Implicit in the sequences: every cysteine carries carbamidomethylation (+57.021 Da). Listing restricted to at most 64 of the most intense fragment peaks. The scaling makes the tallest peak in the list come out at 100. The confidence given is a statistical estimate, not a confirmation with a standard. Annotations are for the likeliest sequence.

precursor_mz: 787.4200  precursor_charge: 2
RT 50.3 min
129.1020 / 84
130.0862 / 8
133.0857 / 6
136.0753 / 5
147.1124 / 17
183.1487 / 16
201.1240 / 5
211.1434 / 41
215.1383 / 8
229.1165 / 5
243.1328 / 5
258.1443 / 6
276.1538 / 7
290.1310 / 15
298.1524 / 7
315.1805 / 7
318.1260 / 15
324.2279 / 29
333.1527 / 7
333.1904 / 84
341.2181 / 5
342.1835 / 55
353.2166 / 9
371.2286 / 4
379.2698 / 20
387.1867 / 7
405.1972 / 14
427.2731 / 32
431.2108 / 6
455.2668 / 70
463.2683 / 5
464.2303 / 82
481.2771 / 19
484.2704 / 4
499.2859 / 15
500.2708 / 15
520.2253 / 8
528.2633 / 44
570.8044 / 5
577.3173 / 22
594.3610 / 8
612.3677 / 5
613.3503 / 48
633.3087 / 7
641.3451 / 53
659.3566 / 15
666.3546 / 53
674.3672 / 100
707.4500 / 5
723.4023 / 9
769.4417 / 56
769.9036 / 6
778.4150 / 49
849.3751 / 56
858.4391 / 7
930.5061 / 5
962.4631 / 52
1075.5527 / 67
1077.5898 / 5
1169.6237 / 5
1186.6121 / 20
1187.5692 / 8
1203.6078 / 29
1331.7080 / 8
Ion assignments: y1 147.1124, y2 276.1538, y3 405.1972, y4 520.2253, y5 633.3087, y7 849.3751, y8 962.4631, y9 1075.5527, y10 1203.6078, y11 1331.7080, y11²⁺ 666.3546, b2 243.1328, b3 371.2286, b4 499.2859, b5 612.3677, b10 1169.6237, y1-H2O 129.1020, y1-NH3 130.0862, y2-H2O 258.1443, y3-H2O 387.1867, b3-H2O 353.2166, b4-H2O 481.2771, b5-H2O 594.3610, b6-H2O 707.4500, a2 215.1383, prec-H2O²⁺ 778.4150
Putative IDs:
1. EIKQLLSELDEEK [0.99]
Modifications: none
Mass error: +0.5 ppm
Share of listed intensity explained: 37%
Backbone bonds with an ion: 10 of 12
Organism: Homo sapiens
Observed mass: 1572.825 Da
Order taken from the database: E1-I2, S7-E8

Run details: The sample originates from Homo sapiens. Proteins were proteolysed with trypsin. Dissociation method: HCD.